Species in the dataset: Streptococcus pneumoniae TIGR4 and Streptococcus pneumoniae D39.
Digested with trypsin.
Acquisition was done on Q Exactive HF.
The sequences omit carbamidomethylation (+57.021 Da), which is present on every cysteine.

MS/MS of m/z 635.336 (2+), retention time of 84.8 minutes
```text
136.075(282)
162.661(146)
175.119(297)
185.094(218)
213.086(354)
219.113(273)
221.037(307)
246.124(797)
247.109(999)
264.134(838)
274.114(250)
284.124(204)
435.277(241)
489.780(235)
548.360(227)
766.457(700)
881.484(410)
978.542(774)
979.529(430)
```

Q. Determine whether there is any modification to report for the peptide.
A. None to report.

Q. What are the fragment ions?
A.
| m/z | ion |
|---|---|
| 175.119 | y1 |
| 435.277 | y3 |
| 548.360 | y4 |
| 766.457 | y6 |
| 881.484 | y7 |
| 978.542 | y8 |
| 489.780 | y8^2+ |
| 274.114 | b2-H2O |
| 264.134 | a2 |
| 185.094 | internal PD-CO |
| 213.086 | internal PD |
| 219.113 | internal AF |
| 284.124 | internal PDA |
| 136.075 | imm Y |

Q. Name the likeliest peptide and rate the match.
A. {"QYPDAFLLFR": "very high"}

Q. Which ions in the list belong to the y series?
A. y1, y3, y4, y6, y7 and y8.

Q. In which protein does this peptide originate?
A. DNA mismatch repair protein MutS (mutS, Q04I96, Streptococcus pneumoniae), residues 19 to 28.

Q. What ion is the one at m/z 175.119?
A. m/z 175.119 is due to y1, that is, the last residue (R), charge 1+.

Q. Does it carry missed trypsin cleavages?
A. No, none.